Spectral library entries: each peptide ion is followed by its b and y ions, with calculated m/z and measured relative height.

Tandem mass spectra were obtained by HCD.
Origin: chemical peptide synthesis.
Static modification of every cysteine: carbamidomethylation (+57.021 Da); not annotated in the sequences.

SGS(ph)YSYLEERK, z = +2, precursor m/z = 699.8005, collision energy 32
145.061	70 b2
147.113	60 y1
303.214	150 y2
312.059	80 b3
419.227	40 y6(2+)
432.257	290 y3
462.743	100 y7(2+)
544.275	220 y8(2+)
561.299	450 y4
674.383	579 y5
837.446	699 y6
924.479	999 y7
1087.542	320 y8

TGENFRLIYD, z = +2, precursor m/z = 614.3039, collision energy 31
134.045	110 y1
159.076	300 b2
288.119	130 b3
297.108	999 y2
353.169	80 b6(2+)
402.162	50 b4
409.711	190 b7(2+)
466.253	60 b8(2+)
549.230	20 b5
679.377	140 y5
705.331	170 b6
818.416	480 b7
826.446	160 y6
931.500	909 b8
940.489	310 y7
1069.531	130 y8
1094.563	70 b9
1126.553	130 y9

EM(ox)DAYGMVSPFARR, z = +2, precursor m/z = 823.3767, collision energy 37
175.119	500 y1
277.085	50 b2
392.112	50 b3
510.774	90 y9(2+)
592.306	140 y10(2+)
627.824	999 y11(2+)
646.378	100 y5
685.338	120 y12(2+)
733.410	110 y6
832.479	80 y7
963.519	70 y8
1020.541	150 y9

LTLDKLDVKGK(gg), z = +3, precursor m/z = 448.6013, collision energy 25
215.139	250 b2
261.156	30 y1
273.174	80 y4(2+)
318.177	60 y2
446.272	40 y3
451.277	90 y7(2+)
508.790	130 y8(2+)
545.341	50 y4
565.332	709 y9(2+)
571.345	30 b5
615.856	999 y10(2+)
660.367	90 y5
773.452	90 y6
799.456	120 b7
898.524	20 b8
901.547	20 y7
1016.573	20 y8

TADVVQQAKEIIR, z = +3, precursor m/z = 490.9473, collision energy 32
173.092	519 b2
175.119	190 y1
288.119	240 b3
288.203	40 y2
387.187	40 b4
401.287	120 y3
429.264	30 y7(2+)
493.293	200 y8(2+)
530.330	160 y4
542.827	619 y9(2+)
592.362	310 y10(2+)
649.875	999 y11(2+)
658.425	170 y5
685.394	350 y12(2+)
729.462	360 y6
857.520	470 y7
985.579	410 y8
1084.647	90 y9